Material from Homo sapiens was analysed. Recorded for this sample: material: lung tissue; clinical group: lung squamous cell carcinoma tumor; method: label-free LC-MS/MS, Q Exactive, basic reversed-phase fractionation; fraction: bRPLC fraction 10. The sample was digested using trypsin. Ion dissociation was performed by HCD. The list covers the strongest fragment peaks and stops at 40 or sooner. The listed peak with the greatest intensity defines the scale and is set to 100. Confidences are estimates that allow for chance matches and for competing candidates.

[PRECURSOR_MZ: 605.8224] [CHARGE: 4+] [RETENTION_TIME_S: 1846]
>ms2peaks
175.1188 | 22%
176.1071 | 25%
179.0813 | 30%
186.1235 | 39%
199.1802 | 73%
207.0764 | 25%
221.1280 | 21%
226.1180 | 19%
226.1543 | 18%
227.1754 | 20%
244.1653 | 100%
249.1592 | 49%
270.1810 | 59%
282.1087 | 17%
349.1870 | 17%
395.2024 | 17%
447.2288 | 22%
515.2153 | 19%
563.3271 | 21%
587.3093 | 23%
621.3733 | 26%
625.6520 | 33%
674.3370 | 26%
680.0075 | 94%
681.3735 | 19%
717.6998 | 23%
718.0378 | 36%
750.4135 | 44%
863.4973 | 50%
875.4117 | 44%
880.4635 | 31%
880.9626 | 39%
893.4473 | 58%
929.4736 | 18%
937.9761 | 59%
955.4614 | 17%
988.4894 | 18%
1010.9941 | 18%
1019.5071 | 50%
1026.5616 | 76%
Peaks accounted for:
  681.3735 y6
  893.4473 y8
  447.2288 y8++
  880.4635 y16++
  587.3093 y16+++
  937.9761 y17++
  625.6520 y17+++
  1019.5071 y18++
  680.0075 y18+++
  717.6998 y19+++
  270.1810 b2
  1010.9941 y18-NH3++
  718.0378 y19+++ 13C
  880.9626 y16++ 13C
Peptide call: (carb)-LLIYDNNKRPSGIPDRFSGSK - fairly confident, 90%
Calculated mass: 2419.2608 Da; Precursor mass error: -0.1 ppm; Protein match: Immunoglobulin lambda variable 1-51 (IGLV1-51, P01701); Protein positions: 66-86